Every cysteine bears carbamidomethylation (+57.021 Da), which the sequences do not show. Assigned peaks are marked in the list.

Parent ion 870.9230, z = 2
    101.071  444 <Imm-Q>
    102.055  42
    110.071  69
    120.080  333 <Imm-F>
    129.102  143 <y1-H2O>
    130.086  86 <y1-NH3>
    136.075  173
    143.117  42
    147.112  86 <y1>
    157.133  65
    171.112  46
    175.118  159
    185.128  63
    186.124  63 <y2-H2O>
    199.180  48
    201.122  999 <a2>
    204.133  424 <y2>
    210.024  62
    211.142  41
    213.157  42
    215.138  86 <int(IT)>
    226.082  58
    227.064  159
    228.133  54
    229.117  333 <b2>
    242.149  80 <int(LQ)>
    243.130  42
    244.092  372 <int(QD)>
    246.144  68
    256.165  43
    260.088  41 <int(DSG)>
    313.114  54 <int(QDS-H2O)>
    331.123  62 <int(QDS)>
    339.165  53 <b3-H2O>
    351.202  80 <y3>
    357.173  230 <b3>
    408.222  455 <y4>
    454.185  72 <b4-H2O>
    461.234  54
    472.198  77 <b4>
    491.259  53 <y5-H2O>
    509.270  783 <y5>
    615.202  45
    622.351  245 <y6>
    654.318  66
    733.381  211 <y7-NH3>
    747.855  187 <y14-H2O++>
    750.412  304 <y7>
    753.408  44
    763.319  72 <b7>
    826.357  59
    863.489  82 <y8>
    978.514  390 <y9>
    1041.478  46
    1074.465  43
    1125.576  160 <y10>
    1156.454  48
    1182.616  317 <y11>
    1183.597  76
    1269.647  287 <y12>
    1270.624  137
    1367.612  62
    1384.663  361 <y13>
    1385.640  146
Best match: DLQDSGFDIQITGFGK [firm, 99%]
Mass error: -3.0 ppm; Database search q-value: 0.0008; Protein match: Acetylornithine deacetylase (argE, P54638); Protein positions: 399-414; Species: Dictyostelium discoideum; Observed mass: 1739.831 Da; Residues the ladder does not order: D1-L2

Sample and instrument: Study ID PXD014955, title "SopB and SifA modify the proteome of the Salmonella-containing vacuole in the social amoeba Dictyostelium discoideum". Species listed for the study: Dictyostelium discoideum and Salmonella enterica subsp. enterica serovar Typhimurium str. 14028S. Digested with trypsin. Acquired on Q Exactive with HCD.